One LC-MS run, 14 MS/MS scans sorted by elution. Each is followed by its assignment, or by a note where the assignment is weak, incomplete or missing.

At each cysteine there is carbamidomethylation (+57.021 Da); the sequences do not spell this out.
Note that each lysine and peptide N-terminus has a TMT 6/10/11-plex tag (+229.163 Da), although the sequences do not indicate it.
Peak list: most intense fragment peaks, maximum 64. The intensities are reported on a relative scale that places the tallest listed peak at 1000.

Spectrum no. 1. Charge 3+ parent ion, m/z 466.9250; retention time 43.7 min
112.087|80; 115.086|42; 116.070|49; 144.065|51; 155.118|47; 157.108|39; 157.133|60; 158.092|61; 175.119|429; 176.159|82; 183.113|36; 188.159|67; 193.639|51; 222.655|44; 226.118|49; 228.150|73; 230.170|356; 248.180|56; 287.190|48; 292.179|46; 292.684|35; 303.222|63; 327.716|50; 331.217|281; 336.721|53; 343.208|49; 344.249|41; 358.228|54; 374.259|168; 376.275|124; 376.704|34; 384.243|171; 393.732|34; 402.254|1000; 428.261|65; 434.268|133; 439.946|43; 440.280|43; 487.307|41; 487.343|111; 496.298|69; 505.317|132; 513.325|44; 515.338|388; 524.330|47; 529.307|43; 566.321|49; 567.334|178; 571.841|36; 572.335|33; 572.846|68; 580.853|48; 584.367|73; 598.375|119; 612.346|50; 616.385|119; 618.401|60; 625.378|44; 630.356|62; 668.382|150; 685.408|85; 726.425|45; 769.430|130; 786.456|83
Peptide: TAITTAS(+79.97)IRR
Posterior probability: 98%
Modified residues: phosphorylation on S7 | Chemical formula: C53[13C]4H105N17[15N]O20P | Calculated mass: 1397.7595 Da
Interpreted peaks: 112.087 R-NH3 immonium; 157.108 y1-H2O; 158.092 y1-NH3; 175.119 y1; 222.655 y3(2+); 230.170 tag ion; 292.684 y5-H3PO4(2+); 303.222 a1; 331.217 b1; 343.208 y6-H3PO4(2+); 374.259 a2; 384.243 b2-H2O; 393.732 y7-H3PO4(2+); 402.254 b2; 434.268 prec-H3PO4(3+); 487.343 a3; 513.325 y4-H3PO4; 515.338 b3; 584.367 y5-H3PO4; 598.375 b4-H2O; 616.385 b4; 685.408 y6-H3PO4; 786.456 y7-H3PO4

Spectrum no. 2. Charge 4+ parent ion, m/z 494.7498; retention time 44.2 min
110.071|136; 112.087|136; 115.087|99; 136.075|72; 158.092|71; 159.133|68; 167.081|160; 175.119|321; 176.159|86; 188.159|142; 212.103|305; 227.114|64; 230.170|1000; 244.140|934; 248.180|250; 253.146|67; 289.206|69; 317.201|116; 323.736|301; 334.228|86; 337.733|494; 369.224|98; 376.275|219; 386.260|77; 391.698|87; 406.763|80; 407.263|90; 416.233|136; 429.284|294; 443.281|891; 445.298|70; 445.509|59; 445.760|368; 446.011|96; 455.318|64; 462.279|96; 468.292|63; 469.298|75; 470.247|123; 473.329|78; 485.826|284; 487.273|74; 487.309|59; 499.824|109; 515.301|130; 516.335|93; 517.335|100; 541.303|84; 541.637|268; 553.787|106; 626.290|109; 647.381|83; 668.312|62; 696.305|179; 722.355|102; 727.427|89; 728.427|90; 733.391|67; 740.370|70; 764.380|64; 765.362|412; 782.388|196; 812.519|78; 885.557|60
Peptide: SKPNLPS(+79.97)ESRS(+79.97)R
Posterior probability: 80%
Other candidates: SKPNLPS(+79.97)ES(+79.97)RSR, 10%; SKPNLPSES(+79.97)RS(+79.97)R, 10%
The peaks do not settle the modification site.
Interpreted peaks (best match): 112.087 R-NH3 immonium; 158.092 y1-NH3; 175.119 y1; 230.170 tag ion; 244.140 y2-H3PO4; 289.206 a1; 317.201 b1; 337.733 b2(2+); 386.260 b3(2+); 443.281 b4(2+); 487.273 y4-H3PO4; 499.824 b5(2+); 647.381 b8-H3PO4(2+); 885.557 b4

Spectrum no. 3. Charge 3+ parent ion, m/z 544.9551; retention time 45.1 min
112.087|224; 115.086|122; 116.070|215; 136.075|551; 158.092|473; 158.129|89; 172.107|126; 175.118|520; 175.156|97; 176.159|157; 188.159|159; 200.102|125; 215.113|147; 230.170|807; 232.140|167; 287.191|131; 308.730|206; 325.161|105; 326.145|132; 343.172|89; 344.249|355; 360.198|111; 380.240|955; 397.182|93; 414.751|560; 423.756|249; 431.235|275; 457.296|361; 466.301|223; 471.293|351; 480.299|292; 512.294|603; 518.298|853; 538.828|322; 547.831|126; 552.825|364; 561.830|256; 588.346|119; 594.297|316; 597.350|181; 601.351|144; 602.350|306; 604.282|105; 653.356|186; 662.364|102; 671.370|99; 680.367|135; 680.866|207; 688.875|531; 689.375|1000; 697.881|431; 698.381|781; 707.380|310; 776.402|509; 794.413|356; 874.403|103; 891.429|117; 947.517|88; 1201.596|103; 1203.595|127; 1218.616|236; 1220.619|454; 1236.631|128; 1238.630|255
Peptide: GKDS(+79.97)LYAQGR
Posterior probability: 99%
Modified residues: phosphorylation on S4 | Chemical formula: C62[13C]8H116N17[15N]2O23P | Calculated mass: 1631.8438 Da
Interpreted peaks: 112.087 R-NH3 immonium; 136.075 Y immonium; 158.092 y1-NH3; 175.118 y1; 215.113 y2-NH3; 230.170 tag ion; 232.140 y2; 287.191 b1; 343.172 y3-NH3; 360.198 y3; 380.240 b3(2+); 414.751 b4-H3PO4(2+); 431.235 y4; 471.293 b5-H3PO4(2+); 512.294 prec-H3PO4(3+); 552.825 b6-H3PO4(2+); 588.346 b7-H3PO4(2+); 594.297 y5; 707.380 y6; 776.402 y7-H3PO4; 891.429 y8-H3PO4

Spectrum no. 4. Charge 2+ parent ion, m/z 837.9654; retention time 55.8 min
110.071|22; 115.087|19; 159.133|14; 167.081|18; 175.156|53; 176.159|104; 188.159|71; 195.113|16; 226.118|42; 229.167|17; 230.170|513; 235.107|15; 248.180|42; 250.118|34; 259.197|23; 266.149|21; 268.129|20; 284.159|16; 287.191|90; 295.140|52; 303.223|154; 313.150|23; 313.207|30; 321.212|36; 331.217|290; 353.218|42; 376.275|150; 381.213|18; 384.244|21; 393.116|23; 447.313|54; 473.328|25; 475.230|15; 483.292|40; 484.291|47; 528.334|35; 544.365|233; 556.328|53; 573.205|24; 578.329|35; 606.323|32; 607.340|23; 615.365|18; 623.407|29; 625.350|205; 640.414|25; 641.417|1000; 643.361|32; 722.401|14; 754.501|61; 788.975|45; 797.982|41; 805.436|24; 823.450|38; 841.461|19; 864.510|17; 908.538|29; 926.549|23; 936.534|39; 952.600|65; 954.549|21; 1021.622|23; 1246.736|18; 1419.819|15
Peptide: TPQS(+79.97)PTLPPAK
Posterior probability: 95%
Modified residues: phosphorylation on S4 | Chemical formula: C67[13C]8H126N15[15N]2O23P | Calculated mass: 1673.9159 Da
Interpreted peaks: 195.113 PP internal; 226.118 PQ internal; 230.170 tag ion; 266.149 PPA internal; 303.223 a1; 331.217 b1; 376.275 y1; 393.116 PQS(+79.97) internal; 447.313 y2; 528.334 a3; 544.365 y3; 556.328 b3; 623.407 y4-H2O; 625.350 b4-H3PO4; 641.417 y4; 722.401 b5-H3PO4; 754.501 y5; 788.975 prec-H3PO4(2+); 823.450 b6-H3PO4; 936.534 b7-H3PO4; 952.600 y7; 1021.622 y8-H3PO4; 1246.736 y10-H3PO4

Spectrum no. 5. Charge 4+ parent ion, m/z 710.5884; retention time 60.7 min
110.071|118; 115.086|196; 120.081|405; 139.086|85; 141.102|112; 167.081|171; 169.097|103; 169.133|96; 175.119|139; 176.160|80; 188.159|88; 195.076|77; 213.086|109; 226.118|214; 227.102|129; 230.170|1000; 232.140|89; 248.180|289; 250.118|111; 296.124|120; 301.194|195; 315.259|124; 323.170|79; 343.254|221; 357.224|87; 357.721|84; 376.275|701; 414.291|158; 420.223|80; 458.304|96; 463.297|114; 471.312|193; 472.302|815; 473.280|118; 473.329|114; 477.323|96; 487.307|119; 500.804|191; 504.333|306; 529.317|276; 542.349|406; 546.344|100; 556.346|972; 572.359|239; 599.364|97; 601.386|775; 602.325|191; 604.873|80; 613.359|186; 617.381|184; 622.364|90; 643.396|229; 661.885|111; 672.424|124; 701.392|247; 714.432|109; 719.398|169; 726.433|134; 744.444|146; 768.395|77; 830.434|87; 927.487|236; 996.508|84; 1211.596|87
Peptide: LQTATM(+15.99)ETSRS(+79.97)PS(+79.97)PQFAPQK
Posterior probability: 45%
Other candidates: LQTATM(+15.99)ETS(+79.97)RSPS(+79.97)PQFAPQK, 10%; LQTATM(+15.99)ET(+79.97)SRSPS(+79.97)PQFAPQK, 10%; LQTATM(+15.99)ETS(+79.97)RS(+79.97)PSPQFAPQK, 10%
The peaks do not settle the modification site.
Interpreted peaks (best match): 120.081 F immonium; 230.170 tag ion; 301.194 y3(2+); 315.259 a1; 343.254 b1; 376.275 y1; 471.312 b2; 487.307 y2-NH3; 504.333 y2; 572.359 b3; 601.386 y3; 643.396 b4; 672.424 y4; 726.433 b5-H2O; 744.444 b5; 1211.596 y8

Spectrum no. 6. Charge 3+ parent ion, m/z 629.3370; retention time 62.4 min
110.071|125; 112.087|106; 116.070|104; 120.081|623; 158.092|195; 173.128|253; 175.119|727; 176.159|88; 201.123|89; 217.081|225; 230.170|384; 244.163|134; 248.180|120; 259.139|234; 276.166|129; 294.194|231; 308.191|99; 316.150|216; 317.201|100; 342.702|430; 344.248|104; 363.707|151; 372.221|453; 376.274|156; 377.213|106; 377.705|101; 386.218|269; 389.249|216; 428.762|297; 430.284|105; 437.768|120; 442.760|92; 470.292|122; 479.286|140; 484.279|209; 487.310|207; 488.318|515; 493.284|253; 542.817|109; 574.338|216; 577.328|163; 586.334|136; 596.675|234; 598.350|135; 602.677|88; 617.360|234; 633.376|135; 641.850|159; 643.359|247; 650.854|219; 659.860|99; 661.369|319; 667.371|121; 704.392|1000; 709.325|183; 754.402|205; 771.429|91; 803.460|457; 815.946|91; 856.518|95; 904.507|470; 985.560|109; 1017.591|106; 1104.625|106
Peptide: RTQS(+79.97)SLTVSEVLTR
Posterior probability: 99%
Modified residues: phosphorylation on S4 | Chemical formula: C73[13C]4H138N22[15N]O29P | Calculated mass: 1884.9873 Da
Interpreted peaks: 112.087 R-NH3 immonium; 158.092 y1-NH3; 173.128 SL-CO internal; 175.119 y1; 201.123 SL internal; 217.081 SE internal; 230.170 tag ion; 244.163 b2(2+); 259.139 y2-NH3; 276.166 y2; 308.191 b3(2+); 316.150 VSE internal; 342.702 b4-H3PO4(2+); 372.221 y3-NH3; 386.218 b5-H3PO4(2+); 389.249 y3; 442.760 b6-H3PO4(2+); 470.292 b2-NH3; 488.318 y4; 493.284 b7-H3PO4(2+); 542.817 b8-H3PO4(2+); 586.334 b9-H3PO4(2+); 596.675 prec-H3PO4(3+); 598.350 b3-NH3; 617.360 y5; 650.854 b10-H3PO4(2+); 704.392 y6; 771.429 b5-H3PO4; 803.460 y7; 904.507 y8; 985.560 b7-H3PO4; 1017.591 y9; 1104.625 y10

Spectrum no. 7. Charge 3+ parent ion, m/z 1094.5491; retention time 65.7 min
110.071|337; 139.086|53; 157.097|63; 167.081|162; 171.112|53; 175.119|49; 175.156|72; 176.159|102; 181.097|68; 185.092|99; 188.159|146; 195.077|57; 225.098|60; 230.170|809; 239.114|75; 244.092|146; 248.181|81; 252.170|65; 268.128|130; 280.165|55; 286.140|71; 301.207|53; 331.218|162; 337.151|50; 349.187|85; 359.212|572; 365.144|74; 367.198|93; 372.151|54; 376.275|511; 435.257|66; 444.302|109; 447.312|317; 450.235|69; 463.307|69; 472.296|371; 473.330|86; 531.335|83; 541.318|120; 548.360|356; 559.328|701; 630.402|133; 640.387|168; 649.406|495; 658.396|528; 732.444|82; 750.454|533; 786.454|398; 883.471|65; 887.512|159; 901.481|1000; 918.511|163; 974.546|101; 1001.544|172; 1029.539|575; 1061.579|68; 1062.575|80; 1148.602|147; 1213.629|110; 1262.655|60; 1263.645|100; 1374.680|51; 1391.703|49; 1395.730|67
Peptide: ELSVQDQPSLS(+79.97)PTSLQNSSSHTTTAK
Posterior probability: 70%
Other candidates: ELSVQDQPSLSPTS(+79.97)LQNSSSHTTTAK, 15%; ELSVQDQPSLSPT(+79.97)SLQNSSSHTTTAK, 10%
The peaks do not settle the modification site.
Interpreted peaks (best match): 110.071 H immonium; 157.097 PS-CO internal; 167.081 PS-H2O internal; 185.092 PS internal; 225.098 SH internal; 230.170 tag ion; 239.114 HT internal; 244.092 QD internal; 268.128 PTS-H2O internal; 286.140 PTS internal; 331.218 a1; 359.212 b1; 372.151 QDQ internal; 376.275 y1; 435.257 y6-H2O(2+); 444.302 a2; 447.312 y2; 472.296 b2; 531.335 a3; 541.318 b3-H2O; 548.360 y3; 559.328 b3; 630.402 a4; 640.387 b4-H2O; 649.406 y4; 658.396 b4; 732.444 y5-H2O; 750.454 y5; 786.454 b5; 883.471 b6-H2O; 887.512 y6; 901.481 b6; 974.546 y7; 1001.544 a7; 1029.539 b7; 1061.579 y8; 1062.575 y8 13C; 1148.602 y9; 1213.629 b9; 1262.655 y10; 1395.730 b11-H3PO4

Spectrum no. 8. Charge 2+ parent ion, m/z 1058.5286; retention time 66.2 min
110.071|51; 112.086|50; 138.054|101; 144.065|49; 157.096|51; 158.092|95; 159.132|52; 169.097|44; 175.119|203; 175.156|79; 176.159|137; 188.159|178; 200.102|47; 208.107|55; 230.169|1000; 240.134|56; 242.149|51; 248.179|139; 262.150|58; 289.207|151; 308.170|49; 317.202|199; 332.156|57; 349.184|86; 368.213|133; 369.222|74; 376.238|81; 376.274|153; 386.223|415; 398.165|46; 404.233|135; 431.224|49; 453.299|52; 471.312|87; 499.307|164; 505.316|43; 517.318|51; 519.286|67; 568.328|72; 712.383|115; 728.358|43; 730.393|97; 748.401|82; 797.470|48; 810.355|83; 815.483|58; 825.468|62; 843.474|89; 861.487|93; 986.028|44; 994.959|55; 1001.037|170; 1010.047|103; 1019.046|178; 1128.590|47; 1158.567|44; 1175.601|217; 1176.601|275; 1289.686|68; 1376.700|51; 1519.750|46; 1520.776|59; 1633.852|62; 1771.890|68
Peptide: SSIS(+79.97)GSLPSSGSLQAVSSR
Posterior probability: 70%
Other candidates: SSISGS(+79.97)LPSSGSLQAVSSR, 15%
The peaks do not settle the modification site.
Interpreted peaks (best match): 112.086 R-NH3 immonium; 158.092 y1-NH3; 175.119 y1; 230.169 tag ion; 262.150 y2; 289.207 a1; 317.202 b1; 332.156 y3-NH3; 349.184 y3; 376.238 a2; 386.223 b2-H2O; 404.233 b2; 431.224 y4-NH3; 499.307 b3-H2O; 517.318 b3; 519.286 y5; 730.393 b6-H3PO4; 810.355 b6-H2O; 843.474 b7-H3PO4; 1158.567 y12-NH3; 1175.601 y12; 1176.601 y12 13C

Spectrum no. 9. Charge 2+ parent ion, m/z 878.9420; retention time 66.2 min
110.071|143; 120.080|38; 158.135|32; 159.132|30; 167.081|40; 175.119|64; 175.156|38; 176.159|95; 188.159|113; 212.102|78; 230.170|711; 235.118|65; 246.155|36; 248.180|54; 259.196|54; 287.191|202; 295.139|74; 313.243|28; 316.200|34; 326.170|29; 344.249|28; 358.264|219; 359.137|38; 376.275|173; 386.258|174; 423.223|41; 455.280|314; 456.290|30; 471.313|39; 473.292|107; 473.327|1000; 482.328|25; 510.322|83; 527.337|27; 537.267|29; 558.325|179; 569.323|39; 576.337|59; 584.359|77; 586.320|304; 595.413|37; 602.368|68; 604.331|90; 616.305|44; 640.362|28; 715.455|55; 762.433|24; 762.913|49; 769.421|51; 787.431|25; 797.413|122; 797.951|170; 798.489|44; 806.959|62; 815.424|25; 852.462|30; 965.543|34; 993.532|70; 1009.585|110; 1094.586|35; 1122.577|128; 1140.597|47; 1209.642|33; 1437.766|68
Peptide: GVS(+79.97)MPNM(+15.99)LEPK
Posterior probability: 99%
Modified residues: phosphorylation on S3 and oxidation on M7 | Chemical formula: C67[13C]8H128N15[15N]2O24PS2 | Calculated mass: 1755.8706 Da
Interpreted peaks: 212.102 PN internal; 230.170 tag ion; 259.196 a1; 287.191 b1; 358.264 a2; 359.137 PNM(+15.99) internal; 376.275 y1; 386.258 b2; 455.280 b3-H3PO4; 473.327 y2; 584.359 y3-H2O; 586.320 b4-H3PO4; 602.368 y3; 715.455 y4; 797.413 b6-H3PO4; 798.489 y5-CH4SO; 1009.585 y7-CH4SO

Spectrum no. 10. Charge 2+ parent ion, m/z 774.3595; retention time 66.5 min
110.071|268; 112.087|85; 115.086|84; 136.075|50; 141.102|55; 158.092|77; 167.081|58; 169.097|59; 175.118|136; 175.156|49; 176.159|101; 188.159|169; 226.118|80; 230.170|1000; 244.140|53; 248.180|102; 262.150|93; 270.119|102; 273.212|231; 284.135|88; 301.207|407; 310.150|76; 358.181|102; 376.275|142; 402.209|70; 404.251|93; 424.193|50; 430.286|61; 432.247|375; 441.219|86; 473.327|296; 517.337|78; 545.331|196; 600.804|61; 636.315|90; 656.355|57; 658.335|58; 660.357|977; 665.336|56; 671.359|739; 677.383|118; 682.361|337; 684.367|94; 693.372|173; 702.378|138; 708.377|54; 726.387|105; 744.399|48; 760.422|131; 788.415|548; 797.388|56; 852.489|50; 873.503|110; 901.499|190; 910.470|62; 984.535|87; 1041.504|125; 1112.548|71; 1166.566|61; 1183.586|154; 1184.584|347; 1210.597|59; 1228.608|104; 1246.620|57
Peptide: AMLDQLM(+15.99)GT(+79.97)SR
Posterior probability: 50%
Other candidates: AMLDQLM(+15.99)GTS(+79.97)R, 50%
The peaks do not settle the modification site.
Interpreted peaks (best match): 112.087 R-NH3 immonium; 158.092 y1-NH3; 175.118 y1; 230.170 tag ion; 244.140 y2-H2O; 262.150 y2; 273.212 a1; 301.207 b1; 402.209 y4-H3PO4; 404.251 a2; 432.247 b2; 517.337 a3; 545.331 b3; 660.357 b4; 760.422 a5; 788.415 b5; 873.503 a6; 901.499 b6; 984.535 b7-CH4SO

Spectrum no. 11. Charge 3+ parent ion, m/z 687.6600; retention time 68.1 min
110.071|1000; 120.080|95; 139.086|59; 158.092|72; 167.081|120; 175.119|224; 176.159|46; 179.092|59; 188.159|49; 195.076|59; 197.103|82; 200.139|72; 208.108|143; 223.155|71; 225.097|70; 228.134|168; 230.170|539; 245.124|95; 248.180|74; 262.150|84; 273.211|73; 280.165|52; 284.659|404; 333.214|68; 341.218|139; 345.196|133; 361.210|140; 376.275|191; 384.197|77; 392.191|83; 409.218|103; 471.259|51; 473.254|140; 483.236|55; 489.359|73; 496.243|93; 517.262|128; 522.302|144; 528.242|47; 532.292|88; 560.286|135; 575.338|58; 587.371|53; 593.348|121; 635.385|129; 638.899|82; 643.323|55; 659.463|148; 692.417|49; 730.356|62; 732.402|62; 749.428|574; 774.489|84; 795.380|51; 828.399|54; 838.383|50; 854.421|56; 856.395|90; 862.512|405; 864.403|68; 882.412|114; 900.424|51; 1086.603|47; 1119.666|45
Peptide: DQSTS(+79.97)M(+15.99)SHINLLFSR
Posterior probability: 50%
Other candidates: DQST(+79.97)SM(+15.99)SHINLLFSR, 45%; DQSTSM(+15.99)S(+79.97)HINLLFSR, 5%
The peaks do not settle the modification site.
Interpreted peaks (best match): 110.071 H immonium; 120.080 F immonium; 158.092 y1-NH3; 175.119 y1; 197.103 SH-CO internal; 200.139 IN-CO internal; 225.097 SH internal; 228.134 IN internal; 230.170 tag ion; 245.124 y2-NH3; 262.150 y2; 341.218 INL internal; 345.196 b1; 392.191 y3-NH3; 409.218 y3; 473.254 b2; 522.302 y4; 532.292 a3; 560.286 b3; 635.385 y5; 643.323 b4-H2O; 730.356 b5-H3PO4; 732.402 y6-NH3; 749.428 y6; 862.512 y7; 1086.603 y9

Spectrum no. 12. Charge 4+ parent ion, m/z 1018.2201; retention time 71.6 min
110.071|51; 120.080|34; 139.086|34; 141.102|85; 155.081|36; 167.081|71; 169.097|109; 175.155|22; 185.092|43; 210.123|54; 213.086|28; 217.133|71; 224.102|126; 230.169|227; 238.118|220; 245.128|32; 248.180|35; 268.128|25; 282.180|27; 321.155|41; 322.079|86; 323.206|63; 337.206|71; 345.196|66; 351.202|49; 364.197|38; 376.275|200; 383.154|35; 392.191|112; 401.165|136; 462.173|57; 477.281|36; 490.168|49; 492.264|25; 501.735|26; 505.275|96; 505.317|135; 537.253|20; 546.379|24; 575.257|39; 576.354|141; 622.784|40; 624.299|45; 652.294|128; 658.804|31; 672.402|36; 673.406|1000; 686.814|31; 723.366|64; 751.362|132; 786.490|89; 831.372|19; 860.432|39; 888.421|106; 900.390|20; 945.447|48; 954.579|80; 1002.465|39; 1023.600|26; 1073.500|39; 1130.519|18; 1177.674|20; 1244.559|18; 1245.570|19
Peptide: DFCVHGGAGGGAGSSGGSSSQTPSTDPFPGS(+79.97)PAIPAEK
Posterior probability: 75%
Other candidates: DFCVHGGAGGGAGSSGGSSSQT(+79.97)PSTDPFPGSPAIPAEK, 5%
The peaks do not settle the modification site.
Interpreted peaks (best match): 110.071 H immonium; 120.080 F immonium; 141.102 PA-CO internal; 155.081 PG internal; 167.081 PS-H2O internal; 169.097 PA internal; 185.092 PS internal; 213.086 DP internal; 217.133 PF-CO internal; 230.169 tag ion; 245.128 PF internal; 282.180 PAI internal; 322.079 PGS(+79.97) internal; 337.206 y4(2+); 345.196 b1; 376.275 y1; 401.165 PSTD internal; 490.168 PGS(+79.97)PA internal; 492.264 b2; 501.735 b7(2+); 505.317 y2; 537.253 b8(2+); 576.354 y3; 622.784 b11(2+); 624.299 a3; 652.294 b3; 673.406 y4; 686.814 b13(2+); 723.366 a4; 751.362 b4; 786.490 y5; 888.421 b5; 945.447 b6; 954.579 y7; 1002.465 b7; 1023.600 y8-H3PO4; 1073.500 b8; 1130.519 b9; 1177.674 y10-H3PO4; 1244.559 b11; 1245.570 b11 13C

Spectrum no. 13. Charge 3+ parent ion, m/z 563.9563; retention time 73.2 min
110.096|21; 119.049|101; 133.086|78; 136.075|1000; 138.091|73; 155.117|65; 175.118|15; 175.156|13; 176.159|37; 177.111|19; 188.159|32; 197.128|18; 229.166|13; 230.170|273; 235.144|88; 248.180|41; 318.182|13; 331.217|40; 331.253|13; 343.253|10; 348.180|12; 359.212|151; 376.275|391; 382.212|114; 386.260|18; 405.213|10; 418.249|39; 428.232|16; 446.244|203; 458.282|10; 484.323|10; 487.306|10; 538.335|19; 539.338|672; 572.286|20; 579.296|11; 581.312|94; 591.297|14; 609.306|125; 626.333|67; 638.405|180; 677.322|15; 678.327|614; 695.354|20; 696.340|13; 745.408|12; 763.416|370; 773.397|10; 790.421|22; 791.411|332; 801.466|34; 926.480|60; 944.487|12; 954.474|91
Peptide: ESYS(+79.97)IYVYK
Posterior probability: 85%
Other candidates: ESYSIY(+79.97)VYK, 10%
The peaks do not settle the modification site.
Modified residues: phosphorylation on S4 | Chemical formula: C71[13C]8H119N12[15N]2O24P | Calculated mass: 1688.8468 Da
Interpreted peaks (best match): 136.075 Y immonium; 230.170 tag ion; 331.217 a1; 359.212 b1; 376.275 y1; 418.249 a2; 428.232 b2-H2O; 446.244 b2; 539.338 y2; 581.312 a3; 591.297 b3-H2O; 609.306 b3; 638.405 y3; 678.327 b4-H3PO4; 791.411 b5-H3PO4; 801.466 y4; 954.474 b6-H3PO4

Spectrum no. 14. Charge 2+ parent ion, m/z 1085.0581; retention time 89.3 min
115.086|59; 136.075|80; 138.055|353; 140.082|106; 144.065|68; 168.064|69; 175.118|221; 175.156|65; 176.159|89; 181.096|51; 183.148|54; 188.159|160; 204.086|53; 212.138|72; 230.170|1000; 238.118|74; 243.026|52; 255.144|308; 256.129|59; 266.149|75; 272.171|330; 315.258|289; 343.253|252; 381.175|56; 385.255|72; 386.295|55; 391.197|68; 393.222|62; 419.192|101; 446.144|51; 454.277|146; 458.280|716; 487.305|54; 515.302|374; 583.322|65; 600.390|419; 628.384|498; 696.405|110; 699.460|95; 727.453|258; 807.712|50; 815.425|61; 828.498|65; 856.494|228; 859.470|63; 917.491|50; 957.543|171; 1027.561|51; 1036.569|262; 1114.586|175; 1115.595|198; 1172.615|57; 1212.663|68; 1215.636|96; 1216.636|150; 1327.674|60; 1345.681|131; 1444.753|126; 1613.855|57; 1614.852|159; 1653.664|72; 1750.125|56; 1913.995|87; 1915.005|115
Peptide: LDGLVETPTGYIES(+79.97)LPR
Posterior probability: 99%
Modified residues: phosphorylation on S14 | Chemical formula: C91[13C]4H155N21[15N]O33P | Calculated mass: 2168.0969 Da
Interpreted peaks: 136.075 Y immonium; 175.118 y1; 230.170 tag ion; 238.118 PTG-H2O internal; 255.144 y2-NH3; 256.129 PTG internal; 272.171 y2; 315.258 a1; 343.253 b1; 385.255 y3; 419.192 PTGY internal; 454.277 y4-H3PO4; 458.280 b2; 487.305 a3; 515.302 b3; 583.322 y5-H3PO4; 600.390 a4; 628.384 b4; 696.405 y6-H3PO4; 699.460 a5; 727.453 b5; 828.498 a6; 856.494 b6; 859.470 y7-H3PO4; 957.543 b7; 1114.586 y10-H3PO4; 1115.595 y10-H3PO4 13C; 1212.663 b10; 1215.636 y11-H3PO4; 1613.855 y15-H3PO4

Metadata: This sample is of Homo sapiens origin. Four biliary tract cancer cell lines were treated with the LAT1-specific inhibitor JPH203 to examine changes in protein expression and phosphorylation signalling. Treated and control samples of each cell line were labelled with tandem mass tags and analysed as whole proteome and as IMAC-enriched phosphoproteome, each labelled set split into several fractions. Recorded for this sample: strain: KKU-100; material: biliary tract cancer cells; extract: IMAC phosphopeptide enrichment. Proteolysis: trypsin. The spectra were recorded on Q Exactive.